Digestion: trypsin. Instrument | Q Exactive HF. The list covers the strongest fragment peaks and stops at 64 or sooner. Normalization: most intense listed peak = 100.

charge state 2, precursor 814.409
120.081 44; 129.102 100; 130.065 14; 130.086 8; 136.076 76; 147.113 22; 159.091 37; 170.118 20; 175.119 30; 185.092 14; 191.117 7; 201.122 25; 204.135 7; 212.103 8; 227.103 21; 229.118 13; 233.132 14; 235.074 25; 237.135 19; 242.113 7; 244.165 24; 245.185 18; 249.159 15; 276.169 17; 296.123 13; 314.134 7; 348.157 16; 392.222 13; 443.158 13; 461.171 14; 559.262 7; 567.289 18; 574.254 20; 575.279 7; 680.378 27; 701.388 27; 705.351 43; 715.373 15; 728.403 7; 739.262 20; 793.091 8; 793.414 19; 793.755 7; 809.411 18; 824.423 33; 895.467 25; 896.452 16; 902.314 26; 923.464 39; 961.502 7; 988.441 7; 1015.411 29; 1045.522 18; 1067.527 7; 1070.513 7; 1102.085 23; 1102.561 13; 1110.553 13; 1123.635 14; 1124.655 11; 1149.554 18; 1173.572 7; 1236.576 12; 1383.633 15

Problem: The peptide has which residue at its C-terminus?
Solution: The residue is leucine or isoleucine (L/I).

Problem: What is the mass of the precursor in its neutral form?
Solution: Applying (m/z − 1.00728) × 2 yields 1626.803 Da.

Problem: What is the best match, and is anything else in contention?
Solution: AFKGYIENPESM(+15.99)LL - confident, 98%

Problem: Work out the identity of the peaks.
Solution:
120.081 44 immonium F; 129.102 100 unassigned; 130.065 14 unassigned; 130.086 8 unassigned; 136.076 76 immonium Y; 147.113 22 unassigned; 159.091 37 unassigned; 170.118 20 unassigned; 175.119 30 unassigned; 185.092 14 unassigned; 191.117 7 a(2); 201.122 25 unassigned; 204.135 7 unassigned; 212.103 8 unassigned; 227.103 21 unassigned; 229.118 13 unassigned; 233.132 14 unassigned; 235.074 25 unassigned; 237.135 19 unassigned; 242.113 7 unassigned; 244.165 24 unassigned; 245.185 18 y(2); 249.159 15 unassigned; 276.169 17 unassigned; 296.123 13 internal-PES-H2O; 314.134 7 internal-PES; 348.157 16 internal-SM(+15.99)L; 392.222 13 y(3); 443.158 13 unassigned; 461.171 14 internal-PESM(+15.99); 559.262 7 unassigned; 567.289 18 b(5); 574.254 20 internal-PESM(+15.99)L; 575.279 7 b(10)²⁺; 680.378 27 b(6); 701.388 27 unassigned; 705.351 43 y(6); 715.373 15 unassigned; 728.403 7 unassigned; 739.262 20 unassigned; 793.091 8 unassigned; 793.414 19 unassigned; 793.755 7 unassigned; 809.411 18 b(7); 824.423 33 unassigned; 895.467 25 a(8); 896.452 16 unassigned; 902.314 26 unassigned; 923.464 39 b(8); 961.502 7 unassigned; 988.441 7 unassigned; 1015.411 29 unassigned; 1045.522 18 unassigned; 1067.527 7 unassigned; 1070.513 7 unassigned; 1102.085 23 unassigned; 1102.561 13 unassigned; 1110.553 13 unassigned; 1123.635 14 unassigned; 1124.655 11 unassigned; 1149.554 18 b(10); 1173.572 7 unassigned; 1236.576 12 b(11); 1383.633 15 b(12)

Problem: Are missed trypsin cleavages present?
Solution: Missed sites: 1, after K3.

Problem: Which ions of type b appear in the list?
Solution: b5, b6, b7, b8, b10, b11 and b12.